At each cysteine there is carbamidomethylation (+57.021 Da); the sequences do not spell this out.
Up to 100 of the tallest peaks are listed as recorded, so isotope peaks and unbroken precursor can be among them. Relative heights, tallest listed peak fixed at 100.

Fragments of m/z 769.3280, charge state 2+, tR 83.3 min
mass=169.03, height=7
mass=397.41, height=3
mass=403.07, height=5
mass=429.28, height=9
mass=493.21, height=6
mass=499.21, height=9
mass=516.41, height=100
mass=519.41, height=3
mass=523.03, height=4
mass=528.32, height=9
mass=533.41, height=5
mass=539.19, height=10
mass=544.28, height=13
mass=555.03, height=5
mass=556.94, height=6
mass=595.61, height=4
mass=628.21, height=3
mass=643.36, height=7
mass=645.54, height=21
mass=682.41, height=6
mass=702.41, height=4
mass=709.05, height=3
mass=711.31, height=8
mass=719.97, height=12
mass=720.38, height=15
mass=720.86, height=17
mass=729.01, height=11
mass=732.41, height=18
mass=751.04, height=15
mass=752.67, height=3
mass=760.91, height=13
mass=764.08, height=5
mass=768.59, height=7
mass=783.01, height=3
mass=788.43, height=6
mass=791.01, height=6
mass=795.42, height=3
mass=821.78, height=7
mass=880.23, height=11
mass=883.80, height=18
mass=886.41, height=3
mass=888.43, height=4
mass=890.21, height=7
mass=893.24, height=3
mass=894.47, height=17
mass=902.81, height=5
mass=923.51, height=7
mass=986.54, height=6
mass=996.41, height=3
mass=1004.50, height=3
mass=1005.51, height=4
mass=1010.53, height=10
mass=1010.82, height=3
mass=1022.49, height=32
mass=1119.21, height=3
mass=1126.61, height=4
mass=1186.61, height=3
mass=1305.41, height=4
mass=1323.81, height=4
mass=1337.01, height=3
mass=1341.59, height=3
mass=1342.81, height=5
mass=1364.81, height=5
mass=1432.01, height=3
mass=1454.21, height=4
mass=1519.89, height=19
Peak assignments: 516.41 -> y4, 645.54 -> y5, 732.41 -> y6, 1010.53 -> y8, 1341.59 -> y11, 719.97 -> y12^2, 528.32 -> b5, 643.36 -> b6, 1022.49 -> b9, 788.43 -> b7-H2O, 1004.50 -> b9-H2O
Candidate peptides:
- VPSEDDYSEPPFR | 0.99
Mods: none | Molecular formula: C68H96N16O25 | Backbone bonds with an ion: 7 of 12 | Protein: Quinone interacting membrane bound oxidoreductase, subunit B (qmoB, A0A975GFQ6) | Residues: 633-645 | Taxon: Desulfonema limicola | Residues whose order the peaks leave open: S3-D5, P10-R13

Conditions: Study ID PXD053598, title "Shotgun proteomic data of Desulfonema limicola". The sample was sourced from Desulfonema limicola str. Jadebusen. Experimental condition: strain: Jadebusen; material: cells; extract: whole-cell urea/thiourea lysate, tryptic in-solution digest (shotgun). Digestion protease: trypsin. Instrument | Bruker Daltonics amaZon series. Fragment masses are of low resolution, good to about 0.5 m/z.